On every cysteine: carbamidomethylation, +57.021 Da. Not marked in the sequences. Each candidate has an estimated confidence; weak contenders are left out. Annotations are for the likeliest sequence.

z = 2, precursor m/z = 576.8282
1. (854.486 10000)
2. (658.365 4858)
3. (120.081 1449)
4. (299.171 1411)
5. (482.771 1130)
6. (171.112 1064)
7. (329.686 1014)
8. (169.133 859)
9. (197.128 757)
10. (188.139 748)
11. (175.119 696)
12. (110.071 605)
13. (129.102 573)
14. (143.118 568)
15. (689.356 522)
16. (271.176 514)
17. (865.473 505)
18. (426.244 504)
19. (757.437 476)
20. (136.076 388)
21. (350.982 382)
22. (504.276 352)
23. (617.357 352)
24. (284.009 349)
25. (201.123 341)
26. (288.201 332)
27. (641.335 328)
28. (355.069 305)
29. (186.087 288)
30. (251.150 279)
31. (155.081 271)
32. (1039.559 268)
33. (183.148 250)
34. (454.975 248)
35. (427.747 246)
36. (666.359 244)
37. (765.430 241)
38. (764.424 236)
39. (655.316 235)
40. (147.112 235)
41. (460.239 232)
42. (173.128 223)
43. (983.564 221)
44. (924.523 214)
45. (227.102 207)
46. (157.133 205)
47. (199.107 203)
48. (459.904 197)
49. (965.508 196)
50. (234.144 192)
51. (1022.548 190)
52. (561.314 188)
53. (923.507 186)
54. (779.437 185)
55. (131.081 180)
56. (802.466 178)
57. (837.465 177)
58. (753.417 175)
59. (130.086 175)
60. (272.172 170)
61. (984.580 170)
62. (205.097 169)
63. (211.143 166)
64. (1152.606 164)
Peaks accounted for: y7 = 854.486 | y5 = 658.365 | b3 = 299.171 | y8-18^2 = 482.771 | b2 = 171.112 | y5^2 = 329.686 | internal PV-28 = 169.133 | internal PV = 197.128 | y1 = 175.119 | a2 = 143.118 | a3 = 271.176 | y6 = 757.437 | y2 = 288.201 | y5-17 = 641.335 | internal GQ = 186.087 | y9 = 1039.559 | y7^2 = 427.747 | y9-17 = 1022.548 | y4 = 561.314 | y7-17 = 837.465
Rank 1: LGQPVPSWLR [0.99]
Chemical formula: C54H85N15O13
Theoretical neutral mass: 1151.6451 Da
Explained intensity: 65%
Backbone bonds with an ion: 8 of 9
Source protein: Bifunctional heparan sulfate N-deacetylase/N-sulfotransferase 2 (NDST2, P52849)
Organism: Homo sapiens
Measured neutral mass: 1151.642 Da
Order taken from the database: S7-W8

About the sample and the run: Sample source (organism): Homo sapiens. Peptides were generated by digestion with trypsin. Frag. method: HCD.